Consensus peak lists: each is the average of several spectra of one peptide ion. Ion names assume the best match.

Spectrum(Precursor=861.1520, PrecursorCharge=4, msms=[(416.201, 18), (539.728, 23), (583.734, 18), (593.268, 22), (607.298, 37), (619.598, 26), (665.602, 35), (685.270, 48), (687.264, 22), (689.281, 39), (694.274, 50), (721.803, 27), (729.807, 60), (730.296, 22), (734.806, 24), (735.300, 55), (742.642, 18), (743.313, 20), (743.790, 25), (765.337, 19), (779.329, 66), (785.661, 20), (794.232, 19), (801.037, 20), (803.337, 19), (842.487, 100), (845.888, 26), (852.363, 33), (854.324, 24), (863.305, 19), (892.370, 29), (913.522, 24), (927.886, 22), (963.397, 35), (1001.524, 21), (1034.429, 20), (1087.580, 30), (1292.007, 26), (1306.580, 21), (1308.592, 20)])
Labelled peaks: 842.487 y(8), 913.522 y(9), 1087.580 y(11), 583.734 b(10)(2+), 892.370 b(15)(2+), 927.886 b(16)(2+), 963.397 b(17)(2+), 742.642 b(21)(3+), 785.661 b(22)(3+), 1034.429 b(9)-NH3, 1292.007 b(25)-NH3(2+)
Top hit: HPDVSNHYTDIC(cam)TNEAASAAAESSAPSVEIVAK
Confidence: very likely, 90%
Runners-up: none
PTMs: carbamidomethylation on C12
Chemical formula: C144H225N41O55S
Theoretical neutral mass: 3440.5790 Da
Matched intensity: 28%
Cleavages seen: 8 of 32
Residues the ladder does not order: H1-D10, I11-E15, S18-A21, P26-K33

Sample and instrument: The sample was obtained from Zea mays. Fragmentation | CID.